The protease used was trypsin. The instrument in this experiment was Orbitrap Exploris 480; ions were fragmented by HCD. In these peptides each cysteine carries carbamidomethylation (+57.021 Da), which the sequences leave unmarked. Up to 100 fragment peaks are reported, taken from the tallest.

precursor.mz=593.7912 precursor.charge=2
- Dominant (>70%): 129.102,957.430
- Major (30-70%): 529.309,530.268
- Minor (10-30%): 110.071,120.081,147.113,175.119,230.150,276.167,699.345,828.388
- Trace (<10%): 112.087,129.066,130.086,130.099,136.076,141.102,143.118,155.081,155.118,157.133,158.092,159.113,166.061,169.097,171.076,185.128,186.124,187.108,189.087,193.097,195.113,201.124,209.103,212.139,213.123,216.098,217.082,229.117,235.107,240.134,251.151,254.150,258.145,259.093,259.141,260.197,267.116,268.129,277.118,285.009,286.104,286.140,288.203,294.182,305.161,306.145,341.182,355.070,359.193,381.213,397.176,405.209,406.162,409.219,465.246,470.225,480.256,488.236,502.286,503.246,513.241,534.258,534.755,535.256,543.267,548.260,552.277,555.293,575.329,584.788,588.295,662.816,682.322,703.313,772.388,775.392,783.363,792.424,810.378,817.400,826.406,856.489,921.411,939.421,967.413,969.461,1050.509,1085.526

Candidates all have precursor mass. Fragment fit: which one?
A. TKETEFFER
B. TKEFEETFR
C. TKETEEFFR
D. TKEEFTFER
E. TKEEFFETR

Selected: E, TKEEFFETR.

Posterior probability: 99%
Ions assigned: immonium R-NH3 112.087, immonium F 120.081, y1-NH3 158.092, y1 175.119, b2-H2O 212.139, b2-NH3 213.123, b2 230.150, int KE-H2O 240.134, int KE 258.145, int EE 259.093, y2-NH3 259.141, y4-NH3^2 268.129, y2 276.167, int EF 277.118, b3-H2O 341.182, b3 359.193, y3 405.209, int EEF 406.162, b4-H2O 470.225, b4 488.236, int KEEF 534.258, y8-NH3^2 534.755, y4-NH3 535.256, y8^2 543.267, y4 552.277, prec-H2O^2 584.788, y5-NH3 682.322, y5 699.345, y6-H2O 810.378, y6 828.388, y7-H2O 939.421, y7 957.430, y8 1085.526